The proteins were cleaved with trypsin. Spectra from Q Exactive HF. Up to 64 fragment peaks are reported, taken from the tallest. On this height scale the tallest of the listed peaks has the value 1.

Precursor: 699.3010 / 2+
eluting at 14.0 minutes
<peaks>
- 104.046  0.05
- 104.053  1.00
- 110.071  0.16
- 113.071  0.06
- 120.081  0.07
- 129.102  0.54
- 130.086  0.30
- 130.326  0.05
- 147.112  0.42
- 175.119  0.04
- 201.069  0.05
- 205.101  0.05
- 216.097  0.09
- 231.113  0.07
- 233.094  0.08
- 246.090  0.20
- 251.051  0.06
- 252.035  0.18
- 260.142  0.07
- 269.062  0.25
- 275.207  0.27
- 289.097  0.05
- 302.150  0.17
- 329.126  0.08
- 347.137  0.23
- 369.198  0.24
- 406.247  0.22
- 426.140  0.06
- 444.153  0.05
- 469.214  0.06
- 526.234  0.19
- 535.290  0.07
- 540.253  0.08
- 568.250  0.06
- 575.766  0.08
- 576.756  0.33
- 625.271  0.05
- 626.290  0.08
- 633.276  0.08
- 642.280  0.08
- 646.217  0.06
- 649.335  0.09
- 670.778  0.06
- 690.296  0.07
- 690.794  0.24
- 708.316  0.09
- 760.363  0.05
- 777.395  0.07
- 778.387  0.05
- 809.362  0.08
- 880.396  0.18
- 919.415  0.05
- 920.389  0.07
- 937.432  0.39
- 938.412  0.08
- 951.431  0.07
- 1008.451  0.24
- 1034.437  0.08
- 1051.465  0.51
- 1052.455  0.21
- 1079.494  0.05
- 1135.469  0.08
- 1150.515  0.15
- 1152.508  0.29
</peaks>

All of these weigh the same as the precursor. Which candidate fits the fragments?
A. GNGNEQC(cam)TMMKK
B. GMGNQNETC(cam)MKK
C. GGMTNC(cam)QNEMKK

GGMTNC(cam)QNEMKK, choice C. b and y ions matched in the spectrum: 3 for A, 6 for B and 15 for C.

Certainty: 99%
Explained peaks: imm M = 104.053; y_1-H2O = 129.102; y_1-NH3 = 130.086; y_1 = 147.112; internal-MT-CO = 205.101; internal-TN = 216.097; internal-MT = 233.094; b_3 = 246.090; internal-MK = 260.142; y_2 = 275.207; internal-C(cam)Q = 289.097; b_4-H2O = 329.126; b_4 = 347.137; y_3 = 406.247; b_5-NH3 = 444.153; y_7++ = 469.214; y_8++ = 526.234; y_4 = 535.290; y_9-NH3++ = 568.250; y_9++ = 576.756; y_10-H2O++ = 633.276; y_10++ = 642.280; y_5 = 649.335; p-H2O++ = 690.296; p-NH3++ = 690.794; y_6-NH3 = 760.363; y_6 = 777.395; y_7-H2O = 919.415; y_7-NH3 = 920.389; y_7 = 937.432; y_8-NH3 = 1034.437; y_8 = 1051.465; y_9 = 1152.508